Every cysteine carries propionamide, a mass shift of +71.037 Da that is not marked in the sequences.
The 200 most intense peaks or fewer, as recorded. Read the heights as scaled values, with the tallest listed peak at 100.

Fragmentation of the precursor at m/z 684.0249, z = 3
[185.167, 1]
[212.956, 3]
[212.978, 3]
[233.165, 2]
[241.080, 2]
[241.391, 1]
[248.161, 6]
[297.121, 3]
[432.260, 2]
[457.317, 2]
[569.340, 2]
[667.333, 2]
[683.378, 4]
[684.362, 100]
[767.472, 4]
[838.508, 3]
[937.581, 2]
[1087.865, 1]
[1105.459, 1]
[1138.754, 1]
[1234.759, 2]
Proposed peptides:
- [-17.0265]-QGQETAM[+15.9949]APSLVAPALNKPK [very likely, 90%]
Modified residues: cyclisation to pyroglutamate on the N-terminus and oxidation on M7 | Formula: C89H148N24O29S | Matched intensity: 9%
Peak annotations:
mz,ion
297.121,b3
767.472,y7
838.508,y8
937.581,y9
1234.759,y12

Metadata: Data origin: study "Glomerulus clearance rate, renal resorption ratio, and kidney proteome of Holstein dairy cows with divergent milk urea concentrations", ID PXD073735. Sampled organism(s): Bos taurus. Recorded for this sample: strain: German Holstein; material: kidney cortex and medulla; medium: total mixed ration, 15% crude protein. Enzyme used for proteolysis: trypsin. The peptides were measured on Q Exactive HF.